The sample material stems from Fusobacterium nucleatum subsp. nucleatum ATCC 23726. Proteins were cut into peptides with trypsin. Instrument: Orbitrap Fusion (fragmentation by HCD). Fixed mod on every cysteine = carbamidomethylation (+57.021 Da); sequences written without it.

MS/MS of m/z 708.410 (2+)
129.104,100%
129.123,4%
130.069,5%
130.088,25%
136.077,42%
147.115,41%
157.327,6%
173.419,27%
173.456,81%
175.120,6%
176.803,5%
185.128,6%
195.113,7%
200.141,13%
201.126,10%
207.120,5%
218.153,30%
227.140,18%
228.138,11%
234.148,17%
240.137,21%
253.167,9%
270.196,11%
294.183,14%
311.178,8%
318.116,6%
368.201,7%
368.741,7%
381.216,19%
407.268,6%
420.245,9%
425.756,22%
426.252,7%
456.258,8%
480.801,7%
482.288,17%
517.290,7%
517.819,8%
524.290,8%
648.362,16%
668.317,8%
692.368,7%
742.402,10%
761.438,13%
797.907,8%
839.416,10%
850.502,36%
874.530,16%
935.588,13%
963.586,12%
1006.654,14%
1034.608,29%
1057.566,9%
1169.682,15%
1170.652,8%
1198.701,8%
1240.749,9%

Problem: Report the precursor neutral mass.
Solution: Neutral mass: 1414.805 Da; formula: (m/z − 1.00728) × 2.

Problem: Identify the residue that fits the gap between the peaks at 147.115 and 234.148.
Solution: Here the gap is 87.033, a match for serine (S) with its residue mass of 87.032.

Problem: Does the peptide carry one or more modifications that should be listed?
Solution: No, nothing to report.

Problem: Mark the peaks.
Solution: 147.115 [y1+ +K], 234.148 [y2+ +S], 420.245 [y4+ +SV], 648.362 [y6+ +ID], 761.438 [y7+ +I], 874.530 [y8+ +I], 200.141 [b2+ +AK], 129.104 [y1-H2O+], 130.088 [y1-NH3+], 311.178 [b3-H2O+], 524.290 [b5-H2O+]

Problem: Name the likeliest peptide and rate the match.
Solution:
1. AKENVIIIDSVSK: high, 99%

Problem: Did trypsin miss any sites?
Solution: Cleavage did not occur after K2; the total is 1.

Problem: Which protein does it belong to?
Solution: Aminotransferase (aspC, D5RCE4), residues 224 to 236.

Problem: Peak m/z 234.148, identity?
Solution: The m/z 234.148 peak is y2+, meaning the last 2 residues (SK), charge 1+.